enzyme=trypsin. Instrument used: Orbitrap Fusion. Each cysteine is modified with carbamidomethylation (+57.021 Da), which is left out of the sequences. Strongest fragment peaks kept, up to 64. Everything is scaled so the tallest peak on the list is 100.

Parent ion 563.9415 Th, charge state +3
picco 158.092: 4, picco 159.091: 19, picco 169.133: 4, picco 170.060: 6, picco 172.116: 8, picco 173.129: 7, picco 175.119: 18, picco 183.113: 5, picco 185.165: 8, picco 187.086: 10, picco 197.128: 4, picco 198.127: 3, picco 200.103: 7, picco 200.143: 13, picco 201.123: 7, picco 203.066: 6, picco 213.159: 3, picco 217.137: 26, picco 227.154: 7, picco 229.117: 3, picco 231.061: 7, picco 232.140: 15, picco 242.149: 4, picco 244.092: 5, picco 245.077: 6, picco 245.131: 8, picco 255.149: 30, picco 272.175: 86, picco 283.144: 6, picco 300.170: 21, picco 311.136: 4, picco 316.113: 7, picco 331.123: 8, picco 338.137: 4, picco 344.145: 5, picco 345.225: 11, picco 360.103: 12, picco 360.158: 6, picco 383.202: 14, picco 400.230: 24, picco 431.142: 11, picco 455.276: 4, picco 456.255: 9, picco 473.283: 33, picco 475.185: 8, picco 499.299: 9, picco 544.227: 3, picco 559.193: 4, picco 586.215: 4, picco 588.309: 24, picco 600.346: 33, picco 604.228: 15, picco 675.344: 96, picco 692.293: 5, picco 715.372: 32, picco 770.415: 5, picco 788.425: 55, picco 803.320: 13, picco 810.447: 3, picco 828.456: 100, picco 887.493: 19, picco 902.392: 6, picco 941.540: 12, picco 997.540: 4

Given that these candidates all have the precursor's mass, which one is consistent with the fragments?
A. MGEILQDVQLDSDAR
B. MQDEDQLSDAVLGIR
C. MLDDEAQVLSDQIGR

C fits best.

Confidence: secure
Ion assignments:
- 158.092: y1-NH3
- 175.119: y1
- 217.137: a2
- 232.140: y2
- 245.131: b2
- 316.113: int. DEA
- 331.123: int. SDQ
- 344.145: int. LDD
- 345.225: y3
- 360.103: int. DDE
- 360.158: b3
- 431.142: int. DDEA
- 455.276: y4-H2O
- 456.255: y4-NH3
- 473.283: y4
- 475.185: b4
- 586.215: b5-H2O
- 588.309: y5
- 604.228: b5
- 675.344: y6
- 770.415: y7-H2O
- 788.425: y7
- 803.320: b7
- 887.493: y8
- 902.392: b8
- 997.540: y9-H2O
Probable second peptide in the scan: WILDTVPGAR, charge 2, m/z 564.31; its peaks: b2 300.170, y4 400.230, y5 499.299, y6 600.346, y7 715.372, y8 828.456, y9 941.540